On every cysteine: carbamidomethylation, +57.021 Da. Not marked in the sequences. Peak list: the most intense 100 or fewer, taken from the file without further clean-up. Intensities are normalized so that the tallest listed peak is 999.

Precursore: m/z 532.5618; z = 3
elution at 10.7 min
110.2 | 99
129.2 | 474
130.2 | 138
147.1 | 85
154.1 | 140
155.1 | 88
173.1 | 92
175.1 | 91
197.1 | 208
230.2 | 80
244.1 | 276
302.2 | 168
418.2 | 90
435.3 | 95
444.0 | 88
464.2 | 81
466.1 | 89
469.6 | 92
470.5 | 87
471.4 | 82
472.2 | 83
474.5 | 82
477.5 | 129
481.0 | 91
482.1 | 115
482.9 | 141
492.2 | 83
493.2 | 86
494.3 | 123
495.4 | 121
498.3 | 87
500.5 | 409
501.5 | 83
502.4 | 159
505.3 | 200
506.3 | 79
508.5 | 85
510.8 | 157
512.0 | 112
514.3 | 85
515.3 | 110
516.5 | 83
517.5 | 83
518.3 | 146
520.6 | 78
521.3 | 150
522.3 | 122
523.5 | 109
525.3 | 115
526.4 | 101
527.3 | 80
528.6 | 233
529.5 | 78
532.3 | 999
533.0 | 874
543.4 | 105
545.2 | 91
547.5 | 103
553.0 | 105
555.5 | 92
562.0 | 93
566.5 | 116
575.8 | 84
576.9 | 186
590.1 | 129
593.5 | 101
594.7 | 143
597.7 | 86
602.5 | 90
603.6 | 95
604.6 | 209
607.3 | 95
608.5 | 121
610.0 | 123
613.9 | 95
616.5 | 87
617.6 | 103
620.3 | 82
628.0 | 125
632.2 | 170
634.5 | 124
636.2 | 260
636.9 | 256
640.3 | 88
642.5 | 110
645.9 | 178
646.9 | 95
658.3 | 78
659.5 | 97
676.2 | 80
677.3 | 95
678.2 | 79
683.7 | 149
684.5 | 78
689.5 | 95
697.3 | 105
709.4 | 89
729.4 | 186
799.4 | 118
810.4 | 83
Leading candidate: AGAEQSGGQTGM[+15.9949]SGGER, highly likely
PTMs: oxidation on M12; Molecular formula: C59H98N22O28S; Explained intensity: 10%; Backbone bonds with an ion: 9 of 16; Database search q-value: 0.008; Species: Methylorubrum extorquens; Observed mass: 1594.664 Da
Annotation: 175.1 = y1, 418.2 = y4, 505.3 = y5, 709.4 = y7, 810.4 = y8, 498.3 = y10++, 634.5 = y13++, 129.2 = b2, 658.3 = b8, 506.3 = y5 13C

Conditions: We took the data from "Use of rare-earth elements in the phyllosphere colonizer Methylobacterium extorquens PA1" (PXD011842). Origin (species): Methylorubrum extorquens PA1. Experimental condition: strain: PA1; material: bacterial cells; setting: in planta (Arabidopsis thaliana phyllosphere). Proteolysis was carried out with trypsin. Fragmentation was carried out by HCD, with Orbitrap Fusion as the instrument. Fragment masses are of low resolution, good to about 0.5 m/z.